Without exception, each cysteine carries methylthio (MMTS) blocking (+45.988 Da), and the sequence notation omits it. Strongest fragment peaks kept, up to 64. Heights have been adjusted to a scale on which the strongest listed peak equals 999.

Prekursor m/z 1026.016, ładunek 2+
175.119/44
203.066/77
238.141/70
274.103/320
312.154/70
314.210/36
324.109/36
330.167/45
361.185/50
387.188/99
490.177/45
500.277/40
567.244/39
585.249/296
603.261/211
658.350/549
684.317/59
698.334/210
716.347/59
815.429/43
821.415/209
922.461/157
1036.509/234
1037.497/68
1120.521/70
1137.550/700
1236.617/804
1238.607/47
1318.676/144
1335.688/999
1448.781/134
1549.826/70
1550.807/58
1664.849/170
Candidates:
1. SDAIDTIVVTNTYPISGER - 99%
PTMs: none | Matched intensity: 91% | Bond coverage: 14 of 18 | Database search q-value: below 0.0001 | Protein's organism: Saccharomyces cerevisiae | Neutral mass: 2050.017 Da | Residues whose order the peaks leave open: S1-D2, P14-S16, G17-E18
Identified fragments:
175.119 y(1)
203.066 b(2)
274.103 b(3)
312.154 internal IDT-H2O
330.167 internal IDT
361.185 y(3)
387.188 b(4)
585.249 b(6)-H2O
603.261 b(6)
658.350 y(6)
698.334 b(7)-H2O
716.347 b(7)
821.415 y(7)
922.461 y(8)
1036.509 y(9)
1120.521 y(10)-NH3
1137.550 y(10)
1236.617 y(11)
1318.676 y(12)-NH3
1335.688 y(12)
1448.781 y(13)
1549.826 y(14)
1664.849 y(15)

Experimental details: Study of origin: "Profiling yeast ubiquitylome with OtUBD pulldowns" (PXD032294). The sample comes from Saccharomyces cerevisiae. Recorded for this sample: material: whole cell lysate, affinity pulldown eluate; medium: YPD; time: mid-exponential phase. Digestion: trypsin. MS used: Q Exactive.